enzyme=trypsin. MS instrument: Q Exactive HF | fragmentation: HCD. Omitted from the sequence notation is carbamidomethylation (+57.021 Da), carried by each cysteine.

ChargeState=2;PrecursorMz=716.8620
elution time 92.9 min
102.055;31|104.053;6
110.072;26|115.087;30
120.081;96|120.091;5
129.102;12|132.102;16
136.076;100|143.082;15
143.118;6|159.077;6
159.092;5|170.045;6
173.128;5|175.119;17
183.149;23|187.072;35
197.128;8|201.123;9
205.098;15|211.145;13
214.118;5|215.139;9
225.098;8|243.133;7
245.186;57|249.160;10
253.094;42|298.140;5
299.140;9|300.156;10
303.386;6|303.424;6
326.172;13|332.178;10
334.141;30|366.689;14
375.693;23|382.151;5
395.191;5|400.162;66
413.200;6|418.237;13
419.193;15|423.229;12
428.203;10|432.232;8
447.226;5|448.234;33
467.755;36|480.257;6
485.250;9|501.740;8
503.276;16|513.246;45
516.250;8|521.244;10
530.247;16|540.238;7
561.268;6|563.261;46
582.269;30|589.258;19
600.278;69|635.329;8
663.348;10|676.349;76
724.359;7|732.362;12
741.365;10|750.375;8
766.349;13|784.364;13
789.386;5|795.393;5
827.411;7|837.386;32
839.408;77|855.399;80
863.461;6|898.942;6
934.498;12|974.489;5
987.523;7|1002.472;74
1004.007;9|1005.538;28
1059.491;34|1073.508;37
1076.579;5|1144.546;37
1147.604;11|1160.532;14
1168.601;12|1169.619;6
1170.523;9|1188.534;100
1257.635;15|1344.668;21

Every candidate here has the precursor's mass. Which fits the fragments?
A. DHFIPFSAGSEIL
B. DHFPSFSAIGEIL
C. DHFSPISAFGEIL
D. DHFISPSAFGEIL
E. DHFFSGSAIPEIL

(D)

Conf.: 0.99
Identified fragments: 132.102 = y1, 245.186 = y2, 253.094 = b2, 400.162 = b3, 513.246 = b4, 600.278 = b5, 784.364 = b7, 855.399 = b8, 428.203 = b8++, 1002.472 = b9, 501.740 = b9++, 1059.491 = b10, 530.247 = b10++, 1188.534 = b11, 382.151 = b3-H2O, 582.269 = b5-H2O, 766.349 = b7-H2O, 837.386 = b8-H2O, 521.244 = b10-H2O++, 1170.523 = b11-H2O, 225.098 = a2, 485.250 = a4, 827.411 = a8, 1160.532 = a11, 159.077 = internal SA, 173.128 = internal IS-CO, 187.072 = internal GE, 201.123 = internal IS, 205.098 = internal FG, 215.139 = internal EI-CO, 243.133 = internal EI, 300.156 = internal GEI, 334.141 = internal FGE, 447.226 = internal FGEI, 589.258 = internal PSAFGE, 102.055 = imm(E), 110.072 = imm(H), 120.081 = imm(F)